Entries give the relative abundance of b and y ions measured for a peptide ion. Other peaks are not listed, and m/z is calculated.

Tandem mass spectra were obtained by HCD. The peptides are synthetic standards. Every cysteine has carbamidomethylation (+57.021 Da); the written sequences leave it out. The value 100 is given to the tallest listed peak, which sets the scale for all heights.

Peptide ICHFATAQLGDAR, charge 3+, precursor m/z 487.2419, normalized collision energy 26
MZ 175.1190, h 5, ion y1
MZ 246.1561, h 80, ion y2
MZ 266.1479, h 9, ion y5²⁺
MZ 274.1220, h 2, ion b2
MZ 315.1469, h 3, ion b5²⁺
MZ 330.1772, h 3, ion y6²⁺
MZ 361.1830, h 7, ion y3
MZ 365.6707, h 7, ion b6²⁺
MZ 401.1892, h 9, ion b7²⁺
MZ 411.1809, h 9, ion b3
MZ 418.2045, h 100, ion y4
MZ 465.2185, h 16, ion b8²⁺
MZ 521.7606, h 2, ion b9²⁺
MZ 531.2885, h 85, ion y5
MZ 558.2493, h 6, ion b4
MZ 593.8018, h 1, ion y11²⁺
MZ 629.2864, h 17, ion b5
MZ 659.3471, h 26, ion y6
MZ 673.8171, h 3, ion y12²⁺
MZ 730.3341, h 15, ion b6
MZ 801.3712, h 17, ion b7
MZ 831.4319, h 2, ion y8
MZ 902.4690, h 2, ion y9
MZ 929.4298, h 29, ion b8

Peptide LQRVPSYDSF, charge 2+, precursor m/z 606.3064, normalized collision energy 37
MZ 166.0863, h 95, ion y1
MZ 242.1499, h 13, ion b2
MZ 253.1183, h 53, ion y2
MZ 297.6897, h 4, ion b5²⁺
MZ 341.2057, h 4, ion b6²⁺
MZ 368.1452, h 2, ion y3
MZ 398.2510, h 80, ion b3
MZ 497.3195, h 40, ion b4
MZ 594.3722, h 3, ion b5
MZ 681.4042, h 34, ion b6
MZ 715.2933, h 5, ion y6
MZ 844.4676, h 18, ion b7
MZ 959.4945, h 100, ion b8
MZ 970.4629, h 13, ion y8
MZ 1046.5265, h 11, ion b9
MZ 1098.5215, h 5, ion y9

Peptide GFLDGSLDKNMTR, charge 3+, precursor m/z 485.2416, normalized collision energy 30
MZ 175.1190, h 9, ion y1
MZ 205.0972, h 21, ion b2
MZ 276.1666, h 3, ion y2
MZ 318.1812, h 2, ion b3
MZ 325.1761, h 1, ion y5²⁺
MZ 382.6896, h 4, ion y6²⁺
MZ 407.2071, h 6, ion y3
MZ 439.2317, h 9, ion y7²⁺
MZ 482.7477, h 8, ion y8²⁺
MZ 511.2584, h 62, ion y9²⁺
MZ 521.2501, h 13, ion y4
MZ 568.7719, h 100, ion y10²⁺
MZ 625.3139, h 98, ion y11²⁺
MZ 649.3450, h 16, ion y5
MZ 764.3719, h 24, ion y6
MZ 877.4560, h 9, ion y7
MZ 964.4880, h 3, ion y8
MZ 1021.5095, h 7, ion y9
MZ 1136.5365, h 4, ion y10

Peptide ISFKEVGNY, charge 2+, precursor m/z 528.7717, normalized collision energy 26
MZ 182.0812, h 52, ion y1
MZ 201.1234, h 49, ion b2
MZ 296.1241, h 9, ion y2
MZ 353.1456, h 11, ion y3
MZ 381.2133, h 1, ion b7²⁺
MZ 428.7136, h 3, ion y7²⁺
MZ 438.2347, h 9, ion b8²⁺
MZ 452.2140, h 4, ion y4
MZ 472.2296, h 1, ion y8²⁺
MZ 476.2867, h 3, ion b4
MZ 581.2566, h 3, ion y5
MZ 605.3293, h 7, ion b5
MZ 704.3978, h 26, ion b6
MZ 709.3515, h 16, ion y6
MZ 761.4192, h 22, ion b7
MZ 856.4199, h 87, ion y7
MZ 875.4622, h 45, ion b8
MZ 943.4520, h 100, ion y8

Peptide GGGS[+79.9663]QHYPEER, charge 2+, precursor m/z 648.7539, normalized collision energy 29
MZ 175.1190, h 16, ion y1
MZ 304.1616, h 36, ion y2
MZ 415.6932, h 5, ion y6²⁺
MZ 433.2041, h 4, ion y3
MZ 479.7225, h 2, ion y7²⁺
MZ 530.2569, h 100, ion y4
MZ 604.1875, h 7, ion b6
MZ 693.3203, h 50, ion y5
MZ 767.2509, h 17, ion b7
MZ 830.3792, h 32, ion y6
MZ 958.4377, h 3, ion y7
MZ 993.3462, h 5, ion b9

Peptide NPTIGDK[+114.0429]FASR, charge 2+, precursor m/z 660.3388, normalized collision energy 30
MZ 175.1190, h 5, ion y1
MZ 212.1030, h 24, ion b2
MZ 262.1510, h 6, ion y2
MZ 313.1506, h 13, ion b3
MZ 333.1881, h 6, ion y3
MZ 426.2347, h 2, ion b4
MZ 447.7250, h 6, ion y7²⁺
MZ 480.2565, h 12, ion y4
MZ 504.2671, h 7, ion y8²⁺
MZ 554.7909, h 8, ion y9²⁺
MZ 603.3173, h 54, ion y10²⁺
MZ 722.3944, h 15, ion y5
MZ 837.4213, h 13, ion y6
MZ 894.4428, h 100, ion y7
MZ 1007.5269, h 45, ion y8
MZ 1108.5746, h 27, ion y9

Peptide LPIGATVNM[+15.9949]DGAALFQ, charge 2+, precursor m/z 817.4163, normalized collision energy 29
MZ 147.0764, h 76, ion y1
MZ 211.1441, h 2, ion b2
MZ 294.1448, h 100, ion y2
MZ 324.2282, h 3, ion b3
MZ 407.2289, h 7, ion y3
MZ 452.2867, h 7, ion b5
MZ 478.2660, h 2, ion y4
MZ 553.3344, h 3, ion b6
MZ 652.4028, h 8, ion b7
MZ 721.3515, h 1, ion y7
MZ 766.4457, h 6, ion b8
MZ 913.4811, h 7, ion b9
MZ 982.4299, h 2, ion y9
MZ 1028.5081, h 5, ion b10
MZ 1085.5295, h 8, ion b11
MZ 1156.5667, h 10, ion b12
MZ 1227.6038, h 32, ion b13
MZ 1340.6879, h 17, ion b14
MZ 1487.7562, h 3, ion b15

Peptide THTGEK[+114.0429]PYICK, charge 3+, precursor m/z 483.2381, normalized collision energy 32
MZ 147.1128, h 9, ion y1
MZ 239.1139, h 63, ion b2
MZ 307.1435, h 62, ion y2
MZ 340.1616, h 15, ion b3
MZ 340.6754, h 42, ion y5²⁺
MZ 384.6854, h 8, ion b6²⁺
MZ 397.1830, h 6, ion b4
MZ 420.2275, h 39, ion y3
MZ 461.7444, h 4, ion y6²⁺
MZ 514.7434, h 2, ion b8²⁺
MZ 526.2256, h 25, ion b5
MZ 583.2908, h 27, ion y4
MZ 605.3002, h 2, ion y9²⁺
MZ 680.3436, h 100, ion y5
MZ 768.3635, h 7, ion b6